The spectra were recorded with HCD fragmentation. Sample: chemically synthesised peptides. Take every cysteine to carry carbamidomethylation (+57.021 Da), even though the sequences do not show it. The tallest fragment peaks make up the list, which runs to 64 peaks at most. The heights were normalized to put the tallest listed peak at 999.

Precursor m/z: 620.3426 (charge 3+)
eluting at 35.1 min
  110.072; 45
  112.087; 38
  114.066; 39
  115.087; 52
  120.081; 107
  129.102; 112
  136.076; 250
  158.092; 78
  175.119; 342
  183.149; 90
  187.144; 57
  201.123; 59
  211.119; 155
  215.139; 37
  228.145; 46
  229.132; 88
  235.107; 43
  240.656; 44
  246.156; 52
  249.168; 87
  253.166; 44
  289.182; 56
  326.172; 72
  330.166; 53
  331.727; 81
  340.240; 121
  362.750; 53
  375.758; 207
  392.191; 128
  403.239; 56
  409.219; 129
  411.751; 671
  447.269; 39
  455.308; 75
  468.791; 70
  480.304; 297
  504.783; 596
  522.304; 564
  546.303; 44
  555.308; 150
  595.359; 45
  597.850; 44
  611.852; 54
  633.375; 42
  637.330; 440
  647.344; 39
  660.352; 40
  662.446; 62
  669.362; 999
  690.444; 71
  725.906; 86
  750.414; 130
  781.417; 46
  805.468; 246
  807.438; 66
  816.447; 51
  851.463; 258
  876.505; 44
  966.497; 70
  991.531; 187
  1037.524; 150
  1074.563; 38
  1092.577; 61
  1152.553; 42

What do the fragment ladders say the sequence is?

The precursor sits at m/z 620.3426 with charge 3+, so the neutral mass is 1858.006 Da.

y ions, from the C-terminus, starting at water plus a proton (19.018):
y1 175.119: +156.101 = R
y2 246.156: +71.037 = A
y3 409.219: +163.063 = Y
y4 522.304: +113.085 = L/I
y5 637.330: +115.026 = D
y6 750.414: +113.084 = L/I
y7 851.463: +101.049 = T
y8 966.497: +115.034 = D
y9 1037.524: +71.027 = A
y10 1152.553: +115.029 = D
The whole peptide (MH+) lies 706.46 above the last y ion, matching residues left unassigned

That gives [gap 706.46]DADTLDLYAR; these steps do not settle the rest. Mass does not tell L from I, so L stands for either.

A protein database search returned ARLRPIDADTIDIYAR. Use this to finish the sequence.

706.46 = ARLRPI (calculated 706.460)
Peptide mass: 1858.006 Da (calculated).

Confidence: very high
Fragment ions: 112.087 is Imm-R-NH3; 136.076 is Imm-Y; 158.092 is y1-NH3; 175.119 is y1; 187.144 is int TI-CO; 211.119 is b2-NH3; 215.139 is int TI; 228.145 is b2; 229.132 is y2-NH3; 235.107 is int YA; 240.656 is b4-NH3++; 246.156 is y2; 249.168 is b4++; 289.182 is b5-NH3++; 326.172 is int PID; 330.166 is int DTI; 392.191 is y3-NH3; 403.239 is b7-NH3++; 409.219 is y3; 411.751 is b7++; 447.269 is b8++; 480.304 is b4-NH3; 504.783 is b9++; 522.304 is y4; 546.303 is b10-H2O++; 555.308 is b10++; 611.852 is b11++; 637.330 is y5; 660.352 is b12-H2O++; 669.362 is b12++; 690.444 is b6-NH3; 725.906 is b13++; 750.414 is y6; 805.468 is b7-NH3; 807.438 is b14++; 816.447 is y14++; 851.463 is y7; 876.505 is b8-NH3; 966.497 is y8; 991.531 is b9-NH3; 1037.524 is y9; 1092.577 is b10-NH3; 1152.553 is y10